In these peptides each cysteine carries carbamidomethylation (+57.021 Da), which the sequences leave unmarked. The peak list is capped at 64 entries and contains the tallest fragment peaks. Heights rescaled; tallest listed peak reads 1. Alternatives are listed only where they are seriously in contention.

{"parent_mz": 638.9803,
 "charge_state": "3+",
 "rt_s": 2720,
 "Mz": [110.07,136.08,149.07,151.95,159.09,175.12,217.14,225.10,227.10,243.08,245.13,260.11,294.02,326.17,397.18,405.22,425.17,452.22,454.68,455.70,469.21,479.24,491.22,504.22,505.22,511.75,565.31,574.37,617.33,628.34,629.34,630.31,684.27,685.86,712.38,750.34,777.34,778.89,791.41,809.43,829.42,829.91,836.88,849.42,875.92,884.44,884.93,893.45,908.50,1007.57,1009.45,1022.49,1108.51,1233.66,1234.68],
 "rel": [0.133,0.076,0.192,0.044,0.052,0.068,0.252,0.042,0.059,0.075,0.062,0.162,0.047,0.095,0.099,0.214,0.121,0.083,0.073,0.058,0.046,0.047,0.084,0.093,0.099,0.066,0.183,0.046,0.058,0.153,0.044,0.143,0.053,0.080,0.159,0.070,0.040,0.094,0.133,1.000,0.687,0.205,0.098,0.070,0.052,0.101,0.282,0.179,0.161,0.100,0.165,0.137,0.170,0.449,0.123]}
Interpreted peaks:
- 175.12: y1 +R
- 452.22: y3 +YN
- 565.31: y4 +L
- 712.38: y5 +F
- 809.43: y6 +P
- 405.22: y6²⁺
- 908.50: y7 +V
- 1007.57: y8 +V
- 1233.66: y10 +PE
- 617.33: y10²⁺
- 685.86: y11²⁺ +H
- 778.89: y13²⁺ +AD
- 884.44: y15²⁺ +QT[Dehydrated]
- 454.68: b8²⁺
- 504.22: b9²⁺ +V
- 875.92: y15-NH3²⁺
- 227.10: internal PE
- 326.17: internal PEV
- 110.07: Imm-H
- 136.08: Imm-Y
Hits:
  M[Oxidation]QT[Dehydrated]ADHPEVVPFLYNR (prob. 35%)
  none of these (prob. 65%)
Observed mass: 1913.919 Da

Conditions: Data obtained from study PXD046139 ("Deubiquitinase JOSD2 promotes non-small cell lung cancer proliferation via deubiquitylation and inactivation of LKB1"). Taxon: Homo sapiens. Sample details: material: cell lysate affinity pull-down. The proteins were cleaved with trypsin. Fragmentation by HCD; spectra measured on Q Exactive Plus.